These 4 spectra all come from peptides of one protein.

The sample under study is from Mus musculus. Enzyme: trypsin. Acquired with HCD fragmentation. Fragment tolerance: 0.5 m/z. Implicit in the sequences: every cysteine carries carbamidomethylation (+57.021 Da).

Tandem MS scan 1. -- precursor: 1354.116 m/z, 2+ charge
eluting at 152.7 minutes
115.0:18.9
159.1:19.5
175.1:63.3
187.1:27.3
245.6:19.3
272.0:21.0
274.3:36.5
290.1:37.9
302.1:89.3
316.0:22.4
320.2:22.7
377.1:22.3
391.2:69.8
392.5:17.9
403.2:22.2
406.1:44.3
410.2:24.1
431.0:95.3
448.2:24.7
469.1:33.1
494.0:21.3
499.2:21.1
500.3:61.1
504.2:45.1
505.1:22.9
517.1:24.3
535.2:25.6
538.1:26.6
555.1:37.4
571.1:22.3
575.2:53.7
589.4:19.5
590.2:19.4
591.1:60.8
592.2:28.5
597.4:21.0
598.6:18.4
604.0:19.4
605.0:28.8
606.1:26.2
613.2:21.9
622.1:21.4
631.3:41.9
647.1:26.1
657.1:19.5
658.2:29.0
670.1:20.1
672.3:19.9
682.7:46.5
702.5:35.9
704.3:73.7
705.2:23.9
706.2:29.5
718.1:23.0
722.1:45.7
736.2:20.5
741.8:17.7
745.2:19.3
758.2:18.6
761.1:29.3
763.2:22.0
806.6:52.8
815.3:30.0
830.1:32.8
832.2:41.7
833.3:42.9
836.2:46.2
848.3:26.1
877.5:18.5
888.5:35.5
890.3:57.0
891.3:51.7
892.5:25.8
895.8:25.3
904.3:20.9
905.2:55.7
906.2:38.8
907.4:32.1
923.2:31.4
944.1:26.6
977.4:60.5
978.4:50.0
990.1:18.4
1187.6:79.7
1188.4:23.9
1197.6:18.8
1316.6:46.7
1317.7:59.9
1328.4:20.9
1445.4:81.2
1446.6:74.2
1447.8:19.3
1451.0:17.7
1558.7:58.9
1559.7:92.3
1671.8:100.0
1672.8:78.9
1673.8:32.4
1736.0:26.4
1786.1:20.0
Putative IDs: {"DWECMNSLLLEEPLSGEEALTDR": 0.99}
Fragment ions: y1 175.1, y2 290.1, y3 391.2, y4 504.2, y5 575.2, y6 704.3, y7 833.3, y8 890.3, y9 977.4, y11 1187.6, y12 1316.6, y13 1445.4, y14 1558.7, y15 1671.8, b2 302.1, b3 431.0, b4 591.1, b5 722.1, b6 836.2, b7 923.2, y2-H2O 272.0, y7-H2O 815.3, b7-H2O 905.2, a3 403.2, immonium W 159.1, b4 13C 592.2, y6 13C 705.2, b7-H2O 13C 906.2, y15 13C 1672.8

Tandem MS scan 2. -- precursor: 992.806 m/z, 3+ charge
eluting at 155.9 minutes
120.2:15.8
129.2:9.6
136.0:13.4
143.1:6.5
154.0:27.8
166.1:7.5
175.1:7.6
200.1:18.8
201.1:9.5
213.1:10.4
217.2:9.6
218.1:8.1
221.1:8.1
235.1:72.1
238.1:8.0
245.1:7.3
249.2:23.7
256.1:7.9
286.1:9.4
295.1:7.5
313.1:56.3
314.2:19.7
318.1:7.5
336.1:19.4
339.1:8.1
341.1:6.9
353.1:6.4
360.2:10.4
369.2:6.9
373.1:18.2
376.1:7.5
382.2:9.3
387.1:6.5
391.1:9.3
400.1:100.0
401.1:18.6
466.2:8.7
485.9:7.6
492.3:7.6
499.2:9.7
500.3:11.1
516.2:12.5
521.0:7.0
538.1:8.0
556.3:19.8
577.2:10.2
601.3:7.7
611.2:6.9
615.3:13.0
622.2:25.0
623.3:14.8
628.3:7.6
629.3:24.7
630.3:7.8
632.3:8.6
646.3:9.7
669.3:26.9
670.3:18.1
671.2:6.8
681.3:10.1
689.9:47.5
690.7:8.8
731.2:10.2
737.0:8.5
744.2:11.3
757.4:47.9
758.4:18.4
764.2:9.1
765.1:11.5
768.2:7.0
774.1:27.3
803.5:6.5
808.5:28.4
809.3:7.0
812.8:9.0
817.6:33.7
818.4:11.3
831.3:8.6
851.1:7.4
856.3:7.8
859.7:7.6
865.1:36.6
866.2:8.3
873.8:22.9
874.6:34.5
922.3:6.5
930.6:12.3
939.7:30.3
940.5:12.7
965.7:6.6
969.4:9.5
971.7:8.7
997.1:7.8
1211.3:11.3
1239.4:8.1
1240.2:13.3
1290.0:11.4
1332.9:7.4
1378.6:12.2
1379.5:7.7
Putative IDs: {"ERTELKPDFFDPASIMDESVLGVSM[Oxidation]F": 0.99}
Fragment ions: y1 166.1, y2 313.1, y3 400.1, y4 499.2, y5 556.3, y6 669.3, b2 286.1, b3 387.1, b4 516.2, b5 629.3, b6 757.4, b8 969.4, b10++ 632.3, b11 1378.6, b11++ 689.9, b13++ 774.1, b14++ 817.6, b15++ 873.8, b16++ 939.7, b17++ 997.1, b21++ 1211.3, b22++ 1239.4, b24++ 1332.9, y2-H2O 295.1, y5-H2O 538.1, b3-H2O 369.2, b5-H2O 611.2, b14-H2O++ 808.5, b15-H2O++ 865.1, b16-H2O++ 930.6, immonium F 120.2, y3 13C 401.1, b5 13C 630.3, b6 13C 758.4, b11 13C 1379.5

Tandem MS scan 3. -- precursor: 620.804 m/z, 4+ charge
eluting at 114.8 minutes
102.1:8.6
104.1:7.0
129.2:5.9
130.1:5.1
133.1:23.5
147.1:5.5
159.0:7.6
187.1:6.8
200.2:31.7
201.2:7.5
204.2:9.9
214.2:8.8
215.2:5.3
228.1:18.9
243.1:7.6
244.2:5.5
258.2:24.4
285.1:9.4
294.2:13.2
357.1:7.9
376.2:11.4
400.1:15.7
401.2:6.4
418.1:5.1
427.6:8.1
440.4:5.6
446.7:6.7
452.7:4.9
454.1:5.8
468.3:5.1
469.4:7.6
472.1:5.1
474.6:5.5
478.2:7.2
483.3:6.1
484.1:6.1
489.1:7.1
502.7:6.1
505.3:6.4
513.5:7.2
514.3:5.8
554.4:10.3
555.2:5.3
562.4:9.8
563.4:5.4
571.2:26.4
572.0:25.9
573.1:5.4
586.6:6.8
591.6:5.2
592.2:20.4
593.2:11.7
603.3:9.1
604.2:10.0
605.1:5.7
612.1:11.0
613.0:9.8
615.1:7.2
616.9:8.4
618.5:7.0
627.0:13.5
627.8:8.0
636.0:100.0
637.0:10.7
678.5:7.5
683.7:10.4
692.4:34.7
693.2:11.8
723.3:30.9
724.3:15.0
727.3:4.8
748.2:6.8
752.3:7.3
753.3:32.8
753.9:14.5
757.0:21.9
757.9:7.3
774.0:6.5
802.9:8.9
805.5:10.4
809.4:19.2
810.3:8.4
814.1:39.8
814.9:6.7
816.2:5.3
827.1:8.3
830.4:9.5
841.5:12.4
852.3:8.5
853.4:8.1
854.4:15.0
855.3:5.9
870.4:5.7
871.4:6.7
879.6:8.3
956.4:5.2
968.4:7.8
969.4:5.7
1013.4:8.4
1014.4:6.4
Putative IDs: {"RKELQENQDEIENMMNAIFK": 0.99}
Fragment ions: y1 147.1, y2 294.2, y3++ 204.2, y4 478.2, y5 592.2, y6 723.3, y7 854.4, y8 968.4, b2 285.1, b9++ 571.2, b10++ 636.0, b11++ 692.4, b12++ 757.0, b13++ 814.1, b14++ 879.6, b10-H2O++ 627.0, immonium M 104.1, y6 13C 724.3, y7 13C 855.3, y8 13C 969.4

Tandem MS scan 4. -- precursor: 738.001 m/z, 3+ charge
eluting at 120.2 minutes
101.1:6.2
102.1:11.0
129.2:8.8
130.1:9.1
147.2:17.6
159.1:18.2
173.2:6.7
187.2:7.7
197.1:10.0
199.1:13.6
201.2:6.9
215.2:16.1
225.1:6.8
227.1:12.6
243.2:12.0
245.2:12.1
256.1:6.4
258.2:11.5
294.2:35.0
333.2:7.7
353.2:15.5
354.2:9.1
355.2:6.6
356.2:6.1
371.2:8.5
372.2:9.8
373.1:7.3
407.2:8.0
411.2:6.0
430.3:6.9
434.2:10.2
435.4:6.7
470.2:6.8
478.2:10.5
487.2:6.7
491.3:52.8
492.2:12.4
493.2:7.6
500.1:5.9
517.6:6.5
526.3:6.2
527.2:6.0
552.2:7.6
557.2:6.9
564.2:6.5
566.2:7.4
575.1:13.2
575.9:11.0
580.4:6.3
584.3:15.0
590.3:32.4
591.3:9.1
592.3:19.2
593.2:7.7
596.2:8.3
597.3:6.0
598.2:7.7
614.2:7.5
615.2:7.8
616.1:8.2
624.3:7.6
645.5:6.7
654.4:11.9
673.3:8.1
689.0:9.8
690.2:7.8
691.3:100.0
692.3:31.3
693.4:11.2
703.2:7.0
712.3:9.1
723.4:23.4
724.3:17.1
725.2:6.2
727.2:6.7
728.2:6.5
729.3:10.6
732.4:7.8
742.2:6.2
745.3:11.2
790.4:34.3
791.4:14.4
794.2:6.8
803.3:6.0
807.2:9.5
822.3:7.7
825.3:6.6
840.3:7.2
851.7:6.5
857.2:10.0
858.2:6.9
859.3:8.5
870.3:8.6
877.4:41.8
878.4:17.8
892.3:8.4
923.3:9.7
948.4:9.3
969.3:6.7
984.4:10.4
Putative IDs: {"ELQENQDEIENM[Oxidation]MNAIFK": 0.95}
Fragment ions: y1 147.2, y2 294.2, y3 407.2, y4 478.2, y5 592.3, y6 723.4, y7 870.3, y8 984.4, y9++ 557.2, b2 243.2, b3 371.2, b5 614.2, b12++ 745.3, y1-H2O 129.2, y1-NH3 130.1, b2-H2O 225.1, b3-H2O 353.2, b8-NH3 969.3, a1 102.1, a2 215.2, y14++ or b7 857.2, y5 13C 593.2

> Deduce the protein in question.
Cohesin subunit SA-2 (Stag2, O35638).

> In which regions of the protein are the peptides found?
RKELQENQDEIENMMNAIFK (271-290), ELQENQDEIENMMNAIFK (273-290), DWECMNSLLLEEPLSGEEALTDR (494-516), ERTELKPDFFDPASIMDESVLGVSMF (1206-1231).

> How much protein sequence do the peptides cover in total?
69/1231 residues (6%).